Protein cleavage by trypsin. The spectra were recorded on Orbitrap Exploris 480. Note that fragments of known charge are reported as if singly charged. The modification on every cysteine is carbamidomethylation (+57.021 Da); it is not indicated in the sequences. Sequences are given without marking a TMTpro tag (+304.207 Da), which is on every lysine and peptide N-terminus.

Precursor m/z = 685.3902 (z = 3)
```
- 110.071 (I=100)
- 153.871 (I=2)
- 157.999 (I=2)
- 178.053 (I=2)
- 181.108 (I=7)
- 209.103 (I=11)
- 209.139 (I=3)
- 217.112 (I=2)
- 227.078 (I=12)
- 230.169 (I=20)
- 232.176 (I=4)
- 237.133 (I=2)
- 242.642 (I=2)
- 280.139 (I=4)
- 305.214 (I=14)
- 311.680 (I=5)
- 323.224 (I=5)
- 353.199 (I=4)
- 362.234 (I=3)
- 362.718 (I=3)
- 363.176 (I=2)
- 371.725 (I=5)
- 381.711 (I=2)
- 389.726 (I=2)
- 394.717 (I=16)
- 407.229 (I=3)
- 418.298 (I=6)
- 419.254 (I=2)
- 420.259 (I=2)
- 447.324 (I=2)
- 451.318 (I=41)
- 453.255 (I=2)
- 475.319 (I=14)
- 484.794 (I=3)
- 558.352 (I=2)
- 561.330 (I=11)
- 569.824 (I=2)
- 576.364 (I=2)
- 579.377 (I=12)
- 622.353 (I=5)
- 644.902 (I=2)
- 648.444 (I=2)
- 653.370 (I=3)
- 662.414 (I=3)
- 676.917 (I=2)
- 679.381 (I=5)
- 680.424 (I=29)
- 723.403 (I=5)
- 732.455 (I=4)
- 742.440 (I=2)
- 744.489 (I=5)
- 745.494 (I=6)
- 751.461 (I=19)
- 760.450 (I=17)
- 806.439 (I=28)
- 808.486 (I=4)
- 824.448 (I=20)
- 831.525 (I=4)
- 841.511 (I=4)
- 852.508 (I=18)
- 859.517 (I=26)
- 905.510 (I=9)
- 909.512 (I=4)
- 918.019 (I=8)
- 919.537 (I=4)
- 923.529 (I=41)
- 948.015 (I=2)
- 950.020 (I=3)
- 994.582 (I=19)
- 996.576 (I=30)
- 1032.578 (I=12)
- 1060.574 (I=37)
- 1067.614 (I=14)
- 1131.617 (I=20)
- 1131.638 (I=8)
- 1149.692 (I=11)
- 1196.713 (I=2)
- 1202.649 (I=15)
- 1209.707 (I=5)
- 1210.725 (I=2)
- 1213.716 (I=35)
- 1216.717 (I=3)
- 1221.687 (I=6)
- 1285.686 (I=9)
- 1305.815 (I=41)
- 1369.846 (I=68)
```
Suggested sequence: GLM(+15.99)TTVHAATATQK
How sure: 0.99
Mods: oxidation on M3 | Monoisotopic mass: 2053.1487 Da | Precursor mass error: +0.0 ppm | Backbone bonds with an ion: 13 of 13 | Order not shown by the fragments: none
Interpreted peaks: 110.071 [immonium H], 181.108 [int(HA-CO)], 209.103 [int(HA)], 209.139 [int(VH-CO)], 237.133 [int(VH)], 280.139 [int(HAA)], 305.214 [whole tag], 362.234 [b1], 447.324 [a2], 451.318 [y1], 475.319 [b2], 558.352 [b3-CH4SO], 579.377 [y2], 622.353 [b3], 662.414 [y3-H2O], 679.381 [precursor-H2O^3], 680.424 [y3], 723.403 [b4], 751.461 [y4], 760.450 [b5-CH4SO], 806.439 [b5-H2O], 824.448 [b5], 852.508 [y5], 859.517 [b6-CH4SO], 905.510 [b6-H2O], 994.582 [y7], 996.576 [b7-CH4SO], 1032.578 [a7], 1060.574 [b7], 1067.614 [b8-CH4SO], 1131.617 [b8], 1131.638 [y8], 1202.649 [b9], 1285.686 [b10-H2O]